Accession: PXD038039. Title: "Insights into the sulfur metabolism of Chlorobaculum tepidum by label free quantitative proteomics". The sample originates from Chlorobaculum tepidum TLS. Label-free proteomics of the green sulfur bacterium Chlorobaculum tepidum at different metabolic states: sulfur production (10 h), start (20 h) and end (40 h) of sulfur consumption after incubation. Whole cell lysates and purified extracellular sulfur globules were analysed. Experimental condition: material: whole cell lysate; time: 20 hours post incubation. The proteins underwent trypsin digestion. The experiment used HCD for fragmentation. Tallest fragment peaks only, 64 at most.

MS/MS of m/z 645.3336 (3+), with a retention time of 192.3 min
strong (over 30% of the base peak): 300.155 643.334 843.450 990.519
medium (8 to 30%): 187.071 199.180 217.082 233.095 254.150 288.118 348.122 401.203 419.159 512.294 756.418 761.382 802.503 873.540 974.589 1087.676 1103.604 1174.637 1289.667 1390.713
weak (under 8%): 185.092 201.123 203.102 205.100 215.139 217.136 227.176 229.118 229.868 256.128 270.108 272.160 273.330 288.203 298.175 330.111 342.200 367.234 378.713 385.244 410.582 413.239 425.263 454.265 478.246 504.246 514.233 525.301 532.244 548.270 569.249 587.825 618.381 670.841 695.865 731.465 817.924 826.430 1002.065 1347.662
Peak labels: y2 288.203, y3 425.263, y4 512.294, y5 643.334, y6 756.418, y6 2+ 378.713, y7 843.450, y8 990.519, y9 1103.604, y10 1174.637, y10 2+ 587.825, y11 1289.667, y12 1390.713, y12 2+ 695.865, y13 2+ 761.382, y14 2+ 817.924, b2 187.071, b3 300.155, b4 413.239, y7-NH3 826.430, a3 272.160, a4 385.244, int(LL-CO) 199.180, int(SL) 201.123, int(MT-CO) 205.100, int(TD) 217.082, int(LL) 227.176, int(DL) 229.118, int(MT) 233.095, int(TDA-H2O) 270.108, int(TDA) 288.118, int(MTD-H2O) 330.111, int(DLL) 342.200, int(MTD) 348.122, int(TDAL) 401.203, int(MTDA) 419.159
Matches:
* ADLLMTDALFSLMSHLR	almost certain, 99%
Mods: none
Theoretical neutral mass: 1932.9801 Da
Precursor mass error: -0.6 ppm
Cleavages seen: 14 of 16
Source protein: L,D-TPase catalytic domain-containing protein (CT1862, Q8KBC7)
Location: 130-146
Further peaks fit a co-eluting peptide: TTLTAAITSVLAK/2 at m/z 645.39, with b2 203.102, y6 618.381, y7 731.465, y8 802.503, y9 873.540, y10 974.589, y11 1087.676